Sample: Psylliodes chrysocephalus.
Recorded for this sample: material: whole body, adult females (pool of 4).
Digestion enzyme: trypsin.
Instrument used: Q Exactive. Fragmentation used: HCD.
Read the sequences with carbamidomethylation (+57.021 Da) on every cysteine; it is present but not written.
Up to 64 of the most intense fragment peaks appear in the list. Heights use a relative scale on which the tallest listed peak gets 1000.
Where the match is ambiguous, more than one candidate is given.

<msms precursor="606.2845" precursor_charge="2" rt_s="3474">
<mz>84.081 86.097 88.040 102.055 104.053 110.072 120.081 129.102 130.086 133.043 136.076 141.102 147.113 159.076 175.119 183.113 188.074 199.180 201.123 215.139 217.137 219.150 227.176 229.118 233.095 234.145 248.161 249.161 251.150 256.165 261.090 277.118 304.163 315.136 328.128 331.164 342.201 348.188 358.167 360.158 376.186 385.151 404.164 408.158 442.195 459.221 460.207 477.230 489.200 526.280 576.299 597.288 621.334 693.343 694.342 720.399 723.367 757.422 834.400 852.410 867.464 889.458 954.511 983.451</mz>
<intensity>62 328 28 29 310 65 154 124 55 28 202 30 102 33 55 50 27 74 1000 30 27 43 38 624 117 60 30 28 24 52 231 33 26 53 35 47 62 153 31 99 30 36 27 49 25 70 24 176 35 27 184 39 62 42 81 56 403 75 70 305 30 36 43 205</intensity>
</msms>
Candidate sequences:
  DLMEFVENSK (confidence 0.99)
Error: +0.4 ppm | Matched intensity: 76% | Bond coverage: 8 of 9 | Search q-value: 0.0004 | Organism: Psylliodes chrysocephalus | Observed mass: 1210.554 Da
Fragment ions: imm K-NH3 (84.081) | imm L/I (86.097) | a1 (88.040) | imm E (102.055) | imm M (104.053) | imm F (120.081) | y1-H2O (129.102) | y1-NH3 (130.086) | y1 (147.113) | a2 (201.123) | b2 (229.118) | internal-ME-CO (233.095) | y2 (234.145) | internal-ME (261.090) | internal-EF (277.118) | y3-NH3 (331.164) | y3 (348.188) | b3 (360.158) | internal-EFV (376.186) | internal-MEF (408.158) | y4-H2O (459.221) | y4-NH3 (460.207) | y4 (477.230) | b4 (489.200) | y5 (576.299) | y6 (723.367) | y7-H2O (834.400) | y7 (852.410) | y8 (983.451)